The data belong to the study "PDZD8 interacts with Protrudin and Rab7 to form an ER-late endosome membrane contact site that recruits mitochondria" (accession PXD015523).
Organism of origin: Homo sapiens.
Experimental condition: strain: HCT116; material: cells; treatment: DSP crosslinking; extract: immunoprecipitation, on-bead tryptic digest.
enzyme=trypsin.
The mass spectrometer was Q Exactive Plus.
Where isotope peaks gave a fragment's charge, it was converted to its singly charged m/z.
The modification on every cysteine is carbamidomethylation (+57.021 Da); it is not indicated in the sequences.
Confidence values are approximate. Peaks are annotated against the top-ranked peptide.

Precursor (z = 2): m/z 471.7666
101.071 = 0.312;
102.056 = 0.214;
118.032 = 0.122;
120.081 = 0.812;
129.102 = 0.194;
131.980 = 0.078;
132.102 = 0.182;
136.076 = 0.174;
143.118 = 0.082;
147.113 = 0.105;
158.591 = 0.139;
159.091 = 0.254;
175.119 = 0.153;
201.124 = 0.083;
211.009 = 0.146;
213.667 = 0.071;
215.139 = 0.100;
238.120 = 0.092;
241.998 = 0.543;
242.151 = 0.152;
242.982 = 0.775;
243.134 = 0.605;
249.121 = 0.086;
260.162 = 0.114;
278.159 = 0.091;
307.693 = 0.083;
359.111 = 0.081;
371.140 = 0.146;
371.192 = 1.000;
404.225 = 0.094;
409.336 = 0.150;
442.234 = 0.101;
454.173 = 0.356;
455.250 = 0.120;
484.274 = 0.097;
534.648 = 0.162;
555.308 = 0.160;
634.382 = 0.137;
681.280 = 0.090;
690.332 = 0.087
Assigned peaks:
132.102: y1
260.162: y2
243.134: b2
371.192: b3
484.274: b4
555.308: b5
242.151: y2-H2O
442.234: y4-NH3
215.139: a2
101.071: immonium Q
102.056: immonium E
Ranked matches:
1. IEQIAQQL [99%]
Mods: none | Calculated mass: 941.5182 Da | Error: +0.5 ppm | Matched intensity: 36% | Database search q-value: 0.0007 | Order not fixed by the main ion series: I1-E2